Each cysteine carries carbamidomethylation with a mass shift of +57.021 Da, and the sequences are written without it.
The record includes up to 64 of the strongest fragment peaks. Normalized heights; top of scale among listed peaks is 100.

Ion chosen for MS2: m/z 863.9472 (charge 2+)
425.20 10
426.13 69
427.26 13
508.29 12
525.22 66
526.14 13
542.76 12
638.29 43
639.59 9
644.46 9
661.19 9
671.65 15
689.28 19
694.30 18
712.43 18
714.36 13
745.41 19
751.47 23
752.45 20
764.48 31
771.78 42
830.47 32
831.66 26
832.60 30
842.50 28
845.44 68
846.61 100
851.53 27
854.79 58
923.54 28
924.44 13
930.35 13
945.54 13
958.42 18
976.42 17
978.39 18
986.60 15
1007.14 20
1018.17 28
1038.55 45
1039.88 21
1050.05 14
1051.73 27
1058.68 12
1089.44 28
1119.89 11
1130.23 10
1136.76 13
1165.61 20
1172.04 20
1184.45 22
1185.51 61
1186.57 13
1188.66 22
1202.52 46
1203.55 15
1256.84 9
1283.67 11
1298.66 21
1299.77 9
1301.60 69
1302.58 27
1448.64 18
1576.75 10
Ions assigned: 426.13 is y3 | 427.26 is y3 M+1 | 508.29 is y4-NH3 | 525.22 is y4 | 526.14 is y4 M+1 | 638.29 is y5 | 661.19 is a6 | 689.28 is b6 | 714.36 is y12++ | 751.47 is y6 | 771.78 is y13++ | 854.79 is prec-H2O++ | 923.54 is y8 | 924.44 is y8 M+1 | 958.42 is b9-H2O | 976.42 is b9 | 1038.55 is y9 | 1089.44 is b10 | 1184.45 is b11-H2O | 1185.51 is y10 | 1186.57 is y10 M+1 | 1202.52 is b11 | 1203.55 is b11 M+1 | 1283.67 is b12-H2O | 1298.66 is y11 | 1299.77 is y11 M+1 | 1301.60 is b12 | 1302.58 is b12 M+1 | 1448.64 is b13 | 1576.75 is b14
Likeliest peptide: ALDELM(+15.99)DGDIIVFQK(+4.03)
Assignment confidence: 99%
Next best: none found
Mods: oxidation on M6 and a SILAC label on K15
Formula: C76H119[2H]4N17O26S
Monoisotopic mass: 1725.8797 Da
Protein: Ubiquitin carboxyl-terminal hydrolase 7 (USP7, Q93009)
Protein positions: 756-770
Neutral mass: 1725.880 Da
Order not shown by the fragments: A1-L2, G8-D9

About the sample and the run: Taxon: Homo sapiens. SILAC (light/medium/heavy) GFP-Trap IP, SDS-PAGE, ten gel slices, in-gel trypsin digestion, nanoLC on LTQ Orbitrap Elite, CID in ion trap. Recorded for this sample: strain: Flp-In T-REx 293; material: cells; time: 3 h induction. The proteins underwent trypsin digestion. Which instrument? LTQ Orbitrap Elite. Low-resolution MS/MS; allow 0.5 m/z on fragment masses.